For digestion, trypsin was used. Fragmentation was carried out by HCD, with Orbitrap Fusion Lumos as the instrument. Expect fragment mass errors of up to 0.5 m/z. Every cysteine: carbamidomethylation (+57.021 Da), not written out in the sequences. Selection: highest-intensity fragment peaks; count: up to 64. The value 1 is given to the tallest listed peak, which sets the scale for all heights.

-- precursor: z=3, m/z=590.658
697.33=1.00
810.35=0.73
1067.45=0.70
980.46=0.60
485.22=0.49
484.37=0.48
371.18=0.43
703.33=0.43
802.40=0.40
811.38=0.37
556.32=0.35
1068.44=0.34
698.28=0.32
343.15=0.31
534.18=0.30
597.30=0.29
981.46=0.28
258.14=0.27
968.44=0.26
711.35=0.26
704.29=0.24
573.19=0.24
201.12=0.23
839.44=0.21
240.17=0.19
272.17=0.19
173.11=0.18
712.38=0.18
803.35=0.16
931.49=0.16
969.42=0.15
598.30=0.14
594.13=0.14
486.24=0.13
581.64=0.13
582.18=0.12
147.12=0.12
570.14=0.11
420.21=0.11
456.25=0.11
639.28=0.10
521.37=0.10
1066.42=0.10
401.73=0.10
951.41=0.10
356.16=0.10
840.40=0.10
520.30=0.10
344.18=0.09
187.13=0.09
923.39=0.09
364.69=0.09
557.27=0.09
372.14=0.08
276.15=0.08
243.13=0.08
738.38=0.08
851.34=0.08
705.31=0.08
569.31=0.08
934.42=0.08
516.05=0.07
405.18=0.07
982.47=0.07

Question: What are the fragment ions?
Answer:
- y1, 147.12
- b2, 272.17
- b6^2+, 356.16
- y4-NH3, 371.18
- y4-NH3 13C, 372.14
- y8^2+, 401.73
- b7^2+, 420.21
- a4, 456.25
- b4 or b8^2+, 484.37
- y5, 485.22
- y5 13C, 486.24
- y10-H2O^2+, 521.37
- b9^2+, 534.18
- y6, 556.32
- y6 13C, 557.27
- a5, 569.31
- b5, 597.30
- b5 13C, 598.30
- y7, 703.33
- y7 13C, 704.29
- b6, 711.35
- y8, 802.40
- y8 13C, 803.35
- b7, 839.44
- b7 13C, 840.40
- y9, 931.49
- b8, 968.44
- b8 13C, 969.42
- b9, 1067.45
- b9 13C, 1068.44

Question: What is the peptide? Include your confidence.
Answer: {"DRIVLNQEVM(+15.99)APGAIK": "almost certain"}

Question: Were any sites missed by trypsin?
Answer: 1: after R2.

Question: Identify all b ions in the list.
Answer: b2, b5, b6, b7, b8 and b9.

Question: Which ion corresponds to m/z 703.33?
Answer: m/z 703.33 represents y7, namely the last 7 residues (MAPGAIK), charge 1+.